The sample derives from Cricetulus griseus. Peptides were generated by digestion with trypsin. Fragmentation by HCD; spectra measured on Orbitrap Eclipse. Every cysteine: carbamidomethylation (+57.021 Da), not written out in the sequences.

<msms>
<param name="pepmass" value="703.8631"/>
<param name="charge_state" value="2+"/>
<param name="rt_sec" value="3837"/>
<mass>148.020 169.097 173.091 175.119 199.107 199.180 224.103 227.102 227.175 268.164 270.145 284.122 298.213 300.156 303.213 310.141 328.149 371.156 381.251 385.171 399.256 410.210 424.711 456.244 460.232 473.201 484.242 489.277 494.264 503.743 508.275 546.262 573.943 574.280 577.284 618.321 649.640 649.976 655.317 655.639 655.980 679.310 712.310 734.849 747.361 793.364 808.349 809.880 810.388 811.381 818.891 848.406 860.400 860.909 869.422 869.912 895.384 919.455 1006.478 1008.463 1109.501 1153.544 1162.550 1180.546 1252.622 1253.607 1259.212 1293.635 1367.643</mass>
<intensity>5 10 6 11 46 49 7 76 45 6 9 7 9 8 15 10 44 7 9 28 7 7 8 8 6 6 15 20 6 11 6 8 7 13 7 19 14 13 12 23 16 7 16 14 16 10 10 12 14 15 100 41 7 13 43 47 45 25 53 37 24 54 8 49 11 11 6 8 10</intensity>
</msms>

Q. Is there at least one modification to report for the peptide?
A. No modifications to list.

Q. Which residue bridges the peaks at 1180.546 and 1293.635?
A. The peaks are 113.089 apart, matching leucine or isoleucine (L/I) with residue mass 113.084.

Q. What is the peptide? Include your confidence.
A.
1. ILATLSENSMEAK [confident, 99%]

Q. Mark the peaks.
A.
  199.18 a2
  227.18 b2
  298.21 b3
  381.25 b4-H2O
  399.26 b4
  546.26 y10-H2O²⁺
  679.31 y6
  808.35 y7
  895.38 y8
  1008.46 y9
  1109.50 y10
  1162.55 y11-H2O
  1180.55 y11
  1293.64 y12
Looks chimeric with: GSPETPATDVFSATEEGEKR, charge 3, m/z 703.33; its peaks: y1 175.12, y2 303.21, b4 371.16, y4 489.28, y5 618.32, y6 747.36, y7 848.41, y9 1006.48, y10 1153.54, y11 1252.62, y12 1367.64